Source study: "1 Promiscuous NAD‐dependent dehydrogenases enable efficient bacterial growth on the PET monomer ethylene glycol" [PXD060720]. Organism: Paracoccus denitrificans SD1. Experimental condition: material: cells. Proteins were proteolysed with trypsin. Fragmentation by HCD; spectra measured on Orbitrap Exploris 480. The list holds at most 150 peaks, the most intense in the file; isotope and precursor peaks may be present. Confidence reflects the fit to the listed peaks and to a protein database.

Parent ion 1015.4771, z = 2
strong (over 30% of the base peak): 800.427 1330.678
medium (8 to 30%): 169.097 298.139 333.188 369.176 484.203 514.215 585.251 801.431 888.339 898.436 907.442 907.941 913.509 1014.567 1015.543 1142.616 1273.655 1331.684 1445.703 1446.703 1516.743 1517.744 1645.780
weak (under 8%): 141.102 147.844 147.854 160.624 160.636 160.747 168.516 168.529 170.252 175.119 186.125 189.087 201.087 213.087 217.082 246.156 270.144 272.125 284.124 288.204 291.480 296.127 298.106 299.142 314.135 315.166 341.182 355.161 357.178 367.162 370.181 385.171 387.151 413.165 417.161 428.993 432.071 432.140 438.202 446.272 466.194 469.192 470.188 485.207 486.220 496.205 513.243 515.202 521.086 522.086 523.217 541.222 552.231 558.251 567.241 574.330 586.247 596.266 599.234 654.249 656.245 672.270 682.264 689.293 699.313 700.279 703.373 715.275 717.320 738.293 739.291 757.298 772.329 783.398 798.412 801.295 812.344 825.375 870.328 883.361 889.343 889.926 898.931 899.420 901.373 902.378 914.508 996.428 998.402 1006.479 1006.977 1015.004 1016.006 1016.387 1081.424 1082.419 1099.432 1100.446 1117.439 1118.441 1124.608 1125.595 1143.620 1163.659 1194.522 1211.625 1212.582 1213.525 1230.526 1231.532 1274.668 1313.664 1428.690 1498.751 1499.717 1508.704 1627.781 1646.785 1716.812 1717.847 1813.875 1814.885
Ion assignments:
175.12: y1 +R
246.16: y2 +A
333.19: y3 +S
446.27: y4 +L
574.33: y5 +Q
703.37: y6 +E
800.43: y7 +P
913.51: y8 +L
1142.62: y10 +QT
1273.66: y11 +M
1330.68: y12 +G
1445.70: y13 +D
1516.74: y14 +A
1645.78: y15 +E
1716.81: y16 +A
1813.88: y17 +P
907.44: y17(2+)
217.08: b2 +TD
314.14: b3 +P
385.17: b4 +A
514.22: b5 +E
585.25: b6 +A
700.28: b7 +D
757.30: b8 +G
888.34: b9 +M
1117.44: b11 +QT
1230.53: b12 +L
783.40: y7-NH3
1124.61: y10-H2O
1125.60: y10-NH3
1428.69: y13-NH3
1499.72: y14-NH3
1627.78: y15-H2O
898.44: y17-H2O(2+)
296.13: b3-H2O
367.16: b4-H2O
496.21: b5-H2O
567.24: b6-H2O
682.26: b7-H2O
739.29: b8-H2O
870.33: b9-H2O
1099.43: b11-H2O
189.09: a2
357.18: a4
486.22: a5
1006.48: prec-H2O(2+)
141.10: internal PA-CO
169.10: internal PA
201.09: internal AE
213.09: internal DP
272.13: internal AEA
284.12: internal DPA
298.14: internal PAE
355.16: internal PEQ
369.18: internal PAEA
387.15: internal AEAD
413.17: internal DPAE
484.20: internal PAEAD
541.22: internal PAEADG
299.14: internal PAE isotope
370.18: internal PAEA isotope
485.21: internal PAEAD isotope
801.43: y7 isotope
889.34: b9 isotope
898.93: y17-H2O(2+) isotope
907.94: y17(2+) isotope
914.51: y8 isotope
1006.98: prec-H2O(2+) isotope
1118.44: b11 isotope
1143.62: y10 isotope
1231.53: b12 isotope
1274.67: y11 isotope
1331.68: y12 isotope
1446.70: y13 isotope
1517.74: y14 isotope
1646.79: y15 isotope
1814.89: y17 isotope
Top candidate: TDPAEADGMQTLPEQLSAR 0.99
PTMs: none | Explained intensity: 83% | Backbone bonds with an ion: 16 of 18 | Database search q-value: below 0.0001 | Precursor neutral mass: 2028.940 Da | Stretches of unproven order: T1-D2, Q10-T11